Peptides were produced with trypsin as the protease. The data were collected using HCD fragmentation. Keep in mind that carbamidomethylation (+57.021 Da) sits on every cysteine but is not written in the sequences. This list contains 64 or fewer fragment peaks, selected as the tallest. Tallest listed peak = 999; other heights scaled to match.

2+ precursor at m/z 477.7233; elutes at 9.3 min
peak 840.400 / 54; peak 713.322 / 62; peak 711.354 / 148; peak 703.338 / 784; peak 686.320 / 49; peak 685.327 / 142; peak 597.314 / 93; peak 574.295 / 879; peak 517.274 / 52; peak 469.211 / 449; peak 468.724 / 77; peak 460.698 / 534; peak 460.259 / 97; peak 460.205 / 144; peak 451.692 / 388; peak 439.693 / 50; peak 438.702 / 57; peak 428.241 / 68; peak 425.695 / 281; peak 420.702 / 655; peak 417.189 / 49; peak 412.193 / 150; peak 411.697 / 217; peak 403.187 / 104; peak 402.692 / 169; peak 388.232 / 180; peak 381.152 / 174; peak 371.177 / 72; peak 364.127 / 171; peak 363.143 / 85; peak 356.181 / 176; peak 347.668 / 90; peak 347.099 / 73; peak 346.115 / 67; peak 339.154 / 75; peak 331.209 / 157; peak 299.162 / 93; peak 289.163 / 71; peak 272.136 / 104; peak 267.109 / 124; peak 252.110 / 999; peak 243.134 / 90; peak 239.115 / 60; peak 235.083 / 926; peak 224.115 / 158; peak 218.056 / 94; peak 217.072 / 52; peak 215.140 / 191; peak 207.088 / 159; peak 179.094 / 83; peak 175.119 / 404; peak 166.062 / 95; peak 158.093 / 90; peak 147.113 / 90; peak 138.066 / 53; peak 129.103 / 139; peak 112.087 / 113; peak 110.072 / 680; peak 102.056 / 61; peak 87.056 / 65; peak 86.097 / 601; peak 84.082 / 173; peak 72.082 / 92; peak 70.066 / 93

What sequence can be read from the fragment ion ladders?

Precursor m/z 477.7233 at 2+ works out to 953.432 Da neutral mass.

y fragments, read from the C-terminus, starting with one water and one proton (19.018):
y1 175.119: +156.101 = R
y2 289.163: +114.044 = N
y3 388.232: +99.069 = V
y4 517.274: +129.042 = E
y5 574.295: +57.021 = G
y6 703.338: +129.043 = E
y7 840.400: +137.062 = H
From the final y ion to the whole peptide (MH+): 114.04 = N

In the b series, reading runs from the N-terminus and begins at a proton (1.007):
b2 252.110: +251.103 = a gap consistent with H + N
b3 381.152: +129.042 = E

This spectrum was matched to NHEGEVNR, which has a computed mass of 953.432 Da.

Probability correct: 99%
What each peak is: 72.082 = Imm-V | 87.056 = a1 | 102.056 = Imm-E | 110.072 = Imm-H | 112.087 = Imm-R-NH3 | 158.093 = y1-NH3 | 175.119 = y1 | 224.115 = a2 | 235.083 = b2-NH3 | 239.115 = int(HE-CO) | 252.110 = b2 | 267.109 = int(HE) | 272.136 = y2-NH3 | 289.163 = y2 | 363.143 = b3-H2O | 364.127 = b3-NH3 | 381.152 = b3 | 388.232 = y3 | 411.697 = y7-H2O++ | 412.193 = y7-NH3++ | 420.702 = y7++ | 468.724 = precursor-H2O++ | 469.211 = precursor-NH3++ | 517.274 = y4 | 574.295 = y5 | 685.327 = y6-H2O | 703.338 = y6 | 840.400 = y7